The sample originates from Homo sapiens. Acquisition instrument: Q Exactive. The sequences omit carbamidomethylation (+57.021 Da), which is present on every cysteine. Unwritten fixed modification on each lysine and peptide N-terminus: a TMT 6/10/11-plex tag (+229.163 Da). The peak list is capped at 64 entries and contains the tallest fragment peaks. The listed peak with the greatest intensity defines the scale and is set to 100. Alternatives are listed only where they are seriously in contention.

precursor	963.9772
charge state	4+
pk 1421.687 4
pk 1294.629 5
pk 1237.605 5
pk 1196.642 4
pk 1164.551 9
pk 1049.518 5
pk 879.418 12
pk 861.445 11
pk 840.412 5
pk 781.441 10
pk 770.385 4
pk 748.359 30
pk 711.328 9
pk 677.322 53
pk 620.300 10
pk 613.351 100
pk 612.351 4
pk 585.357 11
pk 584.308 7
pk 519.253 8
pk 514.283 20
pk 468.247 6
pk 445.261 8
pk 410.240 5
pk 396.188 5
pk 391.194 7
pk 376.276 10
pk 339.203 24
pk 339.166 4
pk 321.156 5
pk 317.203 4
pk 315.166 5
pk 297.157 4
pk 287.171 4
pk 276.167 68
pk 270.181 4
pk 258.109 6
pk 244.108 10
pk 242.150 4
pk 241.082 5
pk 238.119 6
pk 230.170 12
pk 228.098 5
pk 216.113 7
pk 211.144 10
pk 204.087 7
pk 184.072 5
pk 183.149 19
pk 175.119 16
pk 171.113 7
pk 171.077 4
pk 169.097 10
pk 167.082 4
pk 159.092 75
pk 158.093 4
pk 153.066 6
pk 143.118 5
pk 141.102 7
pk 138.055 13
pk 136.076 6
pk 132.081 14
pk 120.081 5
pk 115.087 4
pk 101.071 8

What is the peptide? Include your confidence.
SQS[+79.9663]VPASTGLGWGSGLVAPLQEGSIDSTLAGTQDTR
Match probability: 98%
Other contenders: -

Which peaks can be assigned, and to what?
{"101.07": "Imm-Q", "141.10": "internal-PA-CO", "143.12": "internal-GL-CO", "158.09": "y1-NH3", "159.09": "Imm-W", "169.10": "internal-PA", "171.11": "internal-GL", "175.12": "y1", "183.15": "internal-PL-CO", "211.14": "internal-PL", "216.11": "internal-GW-CO", "230.17": "whole tag", "242.15": "internal-LQ", "244.11": "internal-GW", "258.11": "internal-QE", "270.18": "internal-GLV", "276.17": "y2", "315.17": "internal-GSGL", "317.20": "b1", "339.17": "y6 2+", "339.20": "internal-PLQ", "391.19": "y3", "410.24": "internal-APLQ", "445.26": "b2", "468.25": "internal-PLQE", "514.28": "b3-H3PO4", "519.25": "y4", "613.35": "b4-H3PO4", "620.30": "y5", "677.32": "y6", "711.33": "b4", "748.36": "y7", "781.44": "b6-H3PO4", "861.45": "y8", "879.42": "b6", "1049.52": "y10", "1164.55": "y11", "1196.64": "b11-H3PO4", "1237.61": "b10", "1294.63": "b11", "1421.69": "y14"}

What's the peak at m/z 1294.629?
Peak m/z 1294.629 -> b11: the first 11 residues (SQSVPASTGLG), charge 1+.

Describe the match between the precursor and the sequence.
theoretical_mz=963.9768; error=+0.4 ppm.

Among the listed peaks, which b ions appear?
b1, b2, b4, b6, b10 and b11.